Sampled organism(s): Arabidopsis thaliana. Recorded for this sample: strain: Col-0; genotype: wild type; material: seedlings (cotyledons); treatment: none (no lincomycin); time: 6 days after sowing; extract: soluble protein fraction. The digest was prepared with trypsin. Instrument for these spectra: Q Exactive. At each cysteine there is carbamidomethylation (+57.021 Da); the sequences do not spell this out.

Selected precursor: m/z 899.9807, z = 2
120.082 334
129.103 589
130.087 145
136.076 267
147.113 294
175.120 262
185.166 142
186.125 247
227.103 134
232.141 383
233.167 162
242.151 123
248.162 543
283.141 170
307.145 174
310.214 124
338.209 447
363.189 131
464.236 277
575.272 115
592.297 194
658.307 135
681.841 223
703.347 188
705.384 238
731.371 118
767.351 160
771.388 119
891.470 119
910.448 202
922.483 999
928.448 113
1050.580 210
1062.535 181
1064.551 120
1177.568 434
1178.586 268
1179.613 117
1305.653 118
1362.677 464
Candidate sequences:
- [-18.0106]-ELLVGKDDELLQTDTK - 0.75
- anything else - 0.25
Observed mass: 1797.947 Da
Assigned peaks: y1-H2O 129.103, y1-NH3 130.087, y1 147.113, internal-GK 186.125, internal-LQ 242.151, y2 248.162, a3 310.214, b3 338.209, y3 363.189, y4 464.236, y5-NH3 575.272, y5 592.297, y12++ 681.841, y6 705.384, y13++ 731.371, p-NH3++ 891.470, y9 1062.535, y10 1177.568, y11 1305.653, y12 1362.677